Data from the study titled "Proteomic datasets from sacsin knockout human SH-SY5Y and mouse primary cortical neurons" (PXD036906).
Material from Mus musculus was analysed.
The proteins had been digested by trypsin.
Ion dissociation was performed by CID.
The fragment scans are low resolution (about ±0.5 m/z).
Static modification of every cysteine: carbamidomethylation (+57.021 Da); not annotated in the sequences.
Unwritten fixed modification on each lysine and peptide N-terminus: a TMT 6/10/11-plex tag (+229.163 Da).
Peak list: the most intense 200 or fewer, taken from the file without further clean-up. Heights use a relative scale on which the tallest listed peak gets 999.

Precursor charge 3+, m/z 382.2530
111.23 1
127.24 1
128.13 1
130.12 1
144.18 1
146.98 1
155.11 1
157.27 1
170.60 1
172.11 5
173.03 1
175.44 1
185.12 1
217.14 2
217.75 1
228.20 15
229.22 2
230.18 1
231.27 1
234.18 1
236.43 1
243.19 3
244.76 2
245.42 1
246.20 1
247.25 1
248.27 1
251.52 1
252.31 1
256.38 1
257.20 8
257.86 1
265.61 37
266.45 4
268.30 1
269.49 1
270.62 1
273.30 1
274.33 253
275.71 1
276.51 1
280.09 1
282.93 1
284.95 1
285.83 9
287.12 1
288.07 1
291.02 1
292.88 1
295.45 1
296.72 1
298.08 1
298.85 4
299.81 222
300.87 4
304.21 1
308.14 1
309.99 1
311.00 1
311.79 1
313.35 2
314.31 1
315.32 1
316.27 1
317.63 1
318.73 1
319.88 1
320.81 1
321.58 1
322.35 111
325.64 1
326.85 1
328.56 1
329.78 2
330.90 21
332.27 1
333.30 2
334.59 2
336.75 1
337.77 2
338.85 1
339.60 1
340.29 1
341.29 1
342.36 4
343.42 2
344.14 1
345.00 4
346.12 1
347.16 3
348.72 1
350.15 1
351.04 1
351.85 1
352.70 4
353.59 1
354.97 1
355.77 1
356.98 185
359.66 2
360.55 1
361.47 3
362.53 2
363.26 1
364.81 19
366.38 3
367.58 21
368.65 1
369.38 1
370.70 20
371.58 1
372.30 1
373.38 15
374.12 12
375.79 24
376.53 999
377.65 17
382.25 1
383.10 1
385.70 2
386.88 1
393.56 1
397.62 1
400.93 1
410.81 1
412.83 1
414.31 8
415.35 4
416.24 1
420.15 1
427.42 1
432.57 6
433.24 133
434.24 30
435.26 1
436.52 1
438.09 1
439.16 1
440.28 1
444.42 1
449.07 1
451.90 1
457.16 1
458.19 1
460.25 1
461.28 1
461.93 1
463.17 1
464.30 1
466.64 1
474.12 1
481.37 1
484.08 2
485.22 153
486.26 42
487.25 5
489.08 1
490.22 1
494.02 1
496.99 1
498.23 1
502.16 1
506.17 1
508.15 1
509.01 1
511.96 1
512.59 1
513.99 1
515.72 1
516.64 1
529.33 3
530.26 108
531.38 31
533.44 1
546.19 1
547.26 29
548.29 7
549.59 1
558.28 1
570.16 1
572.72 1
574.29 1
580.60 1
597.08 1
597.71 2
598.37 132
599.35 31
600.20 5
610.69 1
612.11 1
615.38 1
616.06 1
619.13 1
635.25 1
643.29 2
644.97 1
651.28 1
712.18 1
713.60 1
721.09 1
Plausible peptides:
* LAALNGK, probability 95%
Formula: C46[13C]8H95N11[15N]2O13; Calculated mass: 1143.7381 Da; Error: -0.8 ppm; Intensity explained: 87%; Bonds covered: 3 of 6; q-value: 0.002
Peaks accounted for: {"274.33": "y3++", "299.81": "b4++", "322.35": "y4-NH3++", "330.90": "y4++", "356.98": "b5++", "376.53": "precursor-H2O+++", "433.24": "y2+", "434.24": "y2+ 13C", "485.22": "b3+", "486.26": "b3+ 13C", "530.26": "y3-NH3+", "531.38": "y3-NH3+ 13C", "547.26": "y3+", "548.29": "y3+ 13C", "598.37": "b4+", "599.35": "b4+ 13C"}